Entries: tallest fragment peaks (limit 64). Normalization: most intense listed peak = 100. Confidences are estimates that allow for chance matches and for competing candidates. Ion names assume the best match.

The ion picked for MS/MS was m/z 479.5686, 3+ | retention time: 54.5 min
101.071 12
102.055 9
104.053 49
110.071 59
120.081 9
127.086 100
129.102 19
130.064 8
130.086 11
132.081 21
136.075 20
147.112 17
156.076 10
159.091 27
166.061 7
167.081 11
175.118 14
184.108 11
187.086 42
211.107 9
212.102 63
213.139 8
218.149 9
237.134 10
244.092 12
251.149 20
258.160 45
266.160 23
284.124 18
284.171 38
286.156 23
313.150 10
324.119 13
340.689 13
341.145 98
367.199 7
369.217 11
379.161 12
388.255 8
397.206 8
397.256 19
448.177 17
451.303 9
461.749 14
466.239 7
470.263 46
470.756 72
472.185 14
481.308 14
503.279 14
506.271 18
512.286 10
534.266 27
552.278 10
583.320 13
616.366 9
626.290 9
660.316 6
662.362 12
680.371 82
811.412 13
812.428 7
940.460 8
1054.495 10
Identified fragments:
E immonium: 102.055
M immonium: 104.053
H immonium: 110.071
y1-H2O: 129.102
y1-NH3: 130.086
y1: 147.112
W immonium: 159.091
a2: 258.160
y2-H2O: 266.160
internal PAD: 284.124
y2: 284.171
b2: 286.156
y6^2+: 340.689
internal PNE: 341.145
y7-H2O^2+: 397.206
y3: 397.256
internal PNEM: 472.185
y4: 512.286
internal PADLH: 534.266
y5: 583.320
b5: 626.290
y11-H2O^2+: 660.316
y6-H2O: 662.362
y6: 680.371
y7: 811.412
y8: 940.460
y9: 1054.495
Assignment: VWPNEMPADLHK [firm]
Calculated mass: 1435.6918 Da
Precursor mass error: -5.5 ppm
Matched intensity: 49%
Backbone bonds with an ion: 10 of 11
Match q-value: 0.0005
Precursor neutral mass: 1435.684 Da
Stretches of unproven order: V1-W2

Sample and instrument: enzyme=trypsin. Mass spectrometer: Q Exactive HF. Fragmentation method: HCD.